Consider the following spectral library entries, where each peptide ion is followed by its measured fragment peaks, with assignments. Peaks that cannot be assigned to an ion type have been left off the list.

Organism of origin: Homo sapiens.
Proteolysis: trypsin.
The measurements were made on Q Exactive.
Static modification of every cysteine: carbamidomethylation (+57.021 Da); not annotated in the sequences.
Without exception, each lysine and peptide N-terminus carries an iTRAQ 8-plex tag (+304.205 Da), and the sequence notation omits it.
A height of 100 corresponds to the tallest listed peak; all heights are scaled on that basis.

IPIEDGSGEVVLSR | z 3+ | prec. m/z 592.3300
102.0553=13% imm(E)
175.1190=32% y1
375.2350=13% y3
390.2977=12% a1
418.2931=100% b1
474.3031=21% y4
573.3727=17% y5
759.4352=15% y7
903.4892=11% y9
Confidence: high

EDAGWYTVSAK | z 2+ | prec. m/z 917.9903
136.0760=18% imm(Y)
159.0918=18% imm(W)
305.2090=29% intact tag
434.2520=58% b1
451.3167=48% y1
522.3519=20% y2
549.2791=100% b2
609.3847=36% y3
620.3132=32% b3
677.3371=39% b4
835.4233=29% a5
863.4182=34% b5
1026.4838=14% b6
1109.5067=13% b7-18
Confidence: high

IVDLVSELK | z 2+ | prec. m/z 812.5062
102.0552=18% imm(E)
305.2086=62% intact tag
390.2972=19% a1
418.2932=100% b1
451.3144=90% y1
517.3613=31% b2
564.4011=25% y2
632.3891=72% b3
745.4706=34% b4
780.4761=19% y4
844.5404=18% b5
Confidence: high